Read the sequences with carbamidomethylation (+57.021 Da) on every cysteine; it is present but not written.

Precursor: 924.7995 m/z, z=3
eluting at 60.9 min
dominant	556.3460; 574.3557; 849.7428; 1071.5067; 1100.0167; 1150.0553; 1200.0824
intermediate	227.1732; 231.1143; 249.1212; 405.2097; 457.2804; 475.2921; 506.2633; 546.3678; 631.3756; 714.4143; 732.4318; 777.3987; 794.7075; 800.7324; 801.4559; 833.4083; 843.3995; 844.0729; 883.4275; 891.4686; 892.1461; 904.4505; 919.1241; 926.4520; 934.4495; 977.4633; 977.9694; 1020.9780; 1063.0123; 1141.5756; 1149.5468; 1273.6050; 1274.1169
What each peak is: 777.3987 (y6); 883.4275 (y15^2+); 977.4633 (y17^2+ +ST); 1020.9780 (y18^2+ +S); 1071.5067 (y19^2+ +T); 1100.0167 (y20^2+ +G); 1149.5468 (y21^2+ +V); 1200.0824 (y22^2+ +T); 1273.6050 (y23^2+ +F); 227.1732 (b2 +LI); 475.2921 (b4 +FT); 574.3557 (b5 +V); 631.3756 (b6 +G); 732.4318 (b7 +T); 457.2804 (b4-H2O); 556.3460 (b5-H2O); 714.4143 (b7-H2O); 801.4559 (b8-H2O); 919.1241 (parent-NH3^3+); 249.1212 (int FT); 405.2097 (int FTVG); 977.9694 (y17^2+ M+1); 1150.0553 (y21^2+ M+1)
Putative peptide: LIFTVGTSSTTGETDTVVWNEIHHK
Confidence: probable
Mods: none
Chemical formula: C123H190N32O41
Protein: Probable E3 ubiquitin-protein ligase DTX2 (DTX2, Q86UW9)
Protein's organism: Homo sapiens
Measured neutral mass: 2771.377 Da

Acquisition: Biological source: Homo sapiens. The sample: material: esophagogastric junction tissue. The protease here was trypsin. What were the spectra measured on? autoflex.